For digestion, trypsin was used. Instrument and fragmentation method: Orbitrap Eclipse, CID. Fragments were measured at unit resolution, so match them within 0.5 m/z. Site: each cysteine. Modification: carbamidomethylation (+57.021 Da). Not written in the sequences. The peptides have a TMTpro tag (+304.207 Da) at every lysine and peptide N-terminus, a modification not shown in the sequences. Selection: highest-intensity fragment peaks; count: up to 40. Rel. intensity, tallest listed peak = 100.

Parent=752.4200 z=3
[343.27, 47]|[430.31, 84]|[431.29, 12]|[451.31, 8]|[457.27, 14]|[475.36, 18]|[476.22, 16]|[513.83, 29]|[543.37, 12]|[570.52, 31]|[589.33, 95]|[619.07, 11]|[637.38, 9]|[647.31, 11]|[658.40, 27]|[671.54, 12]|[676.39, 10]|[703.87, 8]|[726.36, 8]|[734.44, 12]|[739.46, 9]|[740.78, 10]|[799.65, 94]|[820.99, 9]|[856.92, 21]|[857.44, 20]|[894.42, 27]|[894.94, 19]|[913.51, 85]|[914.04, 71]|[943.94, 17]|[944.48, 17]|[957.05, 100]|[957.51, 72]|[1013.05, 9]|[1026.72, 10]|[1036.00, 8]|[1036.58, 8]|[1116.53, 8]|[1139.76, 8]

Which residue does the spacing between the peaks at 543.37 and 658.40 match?
Taking the difference yields 115.03, in agreement with aspartate (D), residue mass 115.03.

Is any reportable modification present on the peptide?
No, there is none to report.

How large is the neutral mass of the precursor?
2254.238 Da, where the mass equals 3 times (m/z − 1.00728).

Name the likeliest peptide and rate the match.
1) AVPVLELLDDEVDLSPAR (99%)

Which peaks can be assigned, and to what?
343.27 → y3
430.31 → y4
431.29 → y4 13C
457.27 → b2-H2O or b6++
475.36 → b2
513.83 → b7++
543.37 → y5
570.52 → b8++
619.07 → b9-H2O++
658.40 → y6
671.54 → b4
739.46 → y7-H2O
799.65 → b12++
856.92 → b13++
913.51 → b14++
957.05 → b15++
1026.72 → b7
1116.53 → y10
1139.76 → b8

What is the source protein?
Type I restriction-modification system, DNA-methyltransferase subunit M (KY5_3302c, A0A291Q946), residues 445 to 462.

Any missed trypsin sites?
No.

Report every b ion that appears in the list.
b2, b4, b7, b8, b12, b13, b14 and b15.

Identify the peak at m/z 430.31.
That's y4 at m/z 430.31, in other words the last 4 residues (SPAR), charge 1+.